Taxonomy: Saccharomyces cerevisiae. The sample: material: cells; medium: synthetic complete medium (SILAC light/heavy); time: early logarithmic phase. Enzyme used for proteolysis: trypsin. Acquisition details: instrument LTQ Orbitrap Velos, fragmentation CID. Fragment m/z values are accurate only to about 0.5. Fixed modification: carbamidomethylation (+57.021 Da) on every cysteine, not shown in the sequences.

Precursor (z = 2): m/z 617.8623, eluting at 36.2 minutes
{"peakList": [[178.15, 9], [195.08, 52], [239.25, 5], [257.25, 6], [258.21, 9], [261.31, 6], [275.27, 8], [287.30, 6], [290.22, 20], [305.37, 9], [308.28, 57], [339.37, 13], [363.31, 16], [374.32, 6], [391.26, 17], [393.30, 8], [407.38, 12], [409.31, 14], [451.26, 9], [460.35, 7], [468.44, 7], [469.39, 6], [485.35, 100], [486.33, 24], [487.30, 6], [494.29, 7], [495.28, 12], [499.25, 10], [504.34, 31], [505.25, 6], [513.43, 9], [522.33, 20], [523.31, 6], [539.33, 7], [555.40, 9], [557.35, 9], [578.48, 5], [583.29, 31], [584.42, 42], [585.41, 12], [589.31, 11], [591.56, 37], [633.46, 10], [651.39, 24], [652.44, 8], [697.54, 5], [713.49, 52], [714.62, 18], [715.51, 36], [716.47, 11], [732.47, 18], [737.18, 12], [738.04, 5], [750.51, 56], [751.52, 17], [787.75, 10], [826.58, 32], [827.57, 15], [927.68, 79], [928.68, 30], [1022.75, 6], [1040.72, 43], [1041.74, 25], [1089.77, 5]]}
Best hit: GHLTLEVPLQK [99%]
Modified residues: none; Formula: C56H95N15O16; Theoretical neutral mass: 1233.7081 Da; Precursor error: +1.6 ppm; Share of listed intensity explained: 73%; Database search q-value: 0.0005; From protein: Mitochondrial metal transporter 1 (MMT1, Q03218); Position in protein: 432-442; Protein's organism: Saccharomyces cerevisiae; Measured neutral mass: 1233.710 Da
Assignments: 275.27 is y2, 485.35 is y4, 584.42 is y5, 713.49 is y6, 826.58 is y7, 927.68 is y8, 1040.72 is y9, 195.08 is b2, 308.28 is b3, 409.31 is b4, 522.33 is b5, 651.39 is b6, 750.51 is b7, 257.25 is y2-H2O, 258.21 is y2-NH3, 468.44 is y4-NH3, 1022.75 is y9-H2O, 178.15 is b2-NH3, 290.22 is b3-H2O, 391.26 is b4-H2O, 504.34 is b5-H2O, 633.46 is b6-H2O, 732.47 is b7-H2O, 494.29 is a5, 486.33 is y4 iso1, 505.25 is b5-H2O iso1, 523.31 is b5 iso1, 585.41 is y5 iso1, 652.44 is b6 iso1, 714.62 is y6 iso1, 751.52 is b7 iso1, 827.57 is y7 iso1, 928.68 is y8 iso1, 1041.74 is y9 iso1